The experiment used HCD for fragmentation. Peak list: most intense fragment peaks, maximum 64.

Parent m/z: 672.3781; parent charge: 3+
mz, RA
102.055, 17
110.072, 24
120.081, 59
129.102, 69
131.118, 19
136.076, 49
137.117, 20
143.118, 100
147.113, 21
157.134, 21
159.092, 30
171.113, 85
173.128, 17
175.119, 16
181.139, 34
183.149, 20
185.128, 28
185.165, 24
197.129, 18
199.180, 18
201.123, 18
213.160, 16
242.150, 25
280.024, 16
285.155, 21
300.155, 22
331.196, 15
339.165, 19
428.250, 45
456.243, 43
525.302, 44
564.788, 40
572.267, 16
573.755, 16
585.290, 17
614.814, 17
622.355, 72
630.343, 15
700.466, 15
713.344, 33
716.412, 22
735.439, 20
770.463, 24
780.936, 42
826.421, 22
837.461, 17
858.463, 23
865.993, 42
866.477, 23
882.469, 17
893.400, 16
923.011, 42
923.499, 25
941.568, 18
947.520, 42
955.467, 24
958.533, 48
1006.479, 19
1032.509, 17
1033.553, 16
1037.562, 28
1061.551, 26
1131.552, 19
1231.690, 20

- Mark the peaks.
  y1 147.11, y3 331.20, y4 428.25, y5 525.30, y6 622.36, y7 735.44, y9 947.52, y12 1231.69, y14^2 716.41, y15^2 780.94, y17^2 865.99, y18^2 923.01, y19^2 958.53, b2 171.11, b3 285.16, y1-18 129.10, a2 143.12, int. GIE 300.16, E immonium 102.06

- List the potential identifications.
  VANGIESLGVKPDLPPPPSK
Conf.: 99%
Alternatives: none

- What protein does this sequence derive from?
  Host cell factor 1 (HCFC1, P51610), residues 1784 to 1803.

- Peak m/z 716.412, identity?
  The ion at m/z 716.412 is y14^2, corresponding to the last 14 residues (SLGVKPDLPPPPSK), charge 2+.

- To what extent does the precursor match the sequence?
  The m/z calculates to 672.3772, so the error is +1.3 ppm.

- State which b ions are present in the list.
  b2 and b3.